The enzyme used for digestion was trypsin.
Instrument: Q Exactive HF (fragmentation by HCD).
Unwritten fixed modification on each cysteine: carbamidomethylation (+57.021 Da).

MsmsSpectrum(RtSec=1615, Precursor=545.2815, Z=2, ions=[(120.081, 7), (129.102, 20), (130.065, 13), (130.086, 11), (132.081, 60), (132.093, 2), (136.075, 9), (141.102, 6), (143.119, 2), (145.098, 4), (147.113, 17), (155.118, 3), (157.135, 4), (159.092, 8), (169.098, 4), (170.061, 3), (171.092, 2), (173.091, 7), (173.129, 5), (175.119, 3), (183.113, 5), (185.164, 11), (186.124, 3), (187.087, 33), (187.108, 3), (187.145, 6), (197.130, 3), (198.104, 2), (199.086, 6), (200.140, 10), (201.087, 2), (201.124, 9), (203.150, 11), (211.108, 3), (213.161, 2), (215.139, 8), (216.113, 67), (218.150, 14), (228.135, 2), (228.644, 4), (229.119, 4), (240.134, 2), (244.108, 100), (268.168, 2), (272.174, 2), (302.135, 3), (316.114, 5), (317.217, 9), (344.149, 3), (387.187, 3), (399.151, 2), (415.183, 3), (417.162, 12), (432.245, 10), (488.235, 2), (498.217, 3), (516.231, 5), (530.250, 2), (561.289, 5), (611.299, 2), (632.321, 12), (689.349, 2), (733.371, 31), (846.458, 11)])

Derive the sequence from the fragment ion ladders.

The neutral mass is 1088.548 Da for the 2+ precursor at m/z 545.2815.

The y ladder begins at 19.018 (water plus a proton) and is read from the C-terminus:
y1 147.113: +128.095 = K
y2 218.150: +71.037 = A
y3 317.217: +99.067 = V
y4 432.245: +115.028 = D
y5 561.289: +129.044 = E
y6 632.321: +71.032 = A
y7 733.371: +101.050 = T
y8 846.458: +113.087 = L/I
Last y ion to MH+: 243.10 = a gap that may be D + Q, or E + N, or G + W (this step gives no order)

Partial sequence: [243.10]LTAEDVAK. L = Leu or Ile.

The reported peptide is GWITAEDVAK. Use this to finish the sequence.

GW weighs 243.101, for the gap of 243.10.
Its calculated mass is 1088.550 Da, and the precursor gives 1088.548.

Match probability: 0.99
Marked peaks: {"129.102": "y1-H2O", "130.086": "y1-NH3", "145.098": "int TA-CO", "147.113": "y1", "159.092": "imm(W)", "173.091": "int TA", "187.145": "int IT-CO", "197.130": "int IT-H2O", "200.140": "y2-H2O", "201.087": "int AE", "201.124": "y2-NH3", "215.139": "int IT", "216.113": "a2", "218.150": "y2", "244.108": "b2", "302.135": "int TAE", "316.114": "int AED", "317.217": "y3", "415.183": "int AEDV", "417.162": "int TAED", "432.245": "y4", "561.289": "y5", "632.321": "y6", "733.371": "y7", "846.458": "y8"}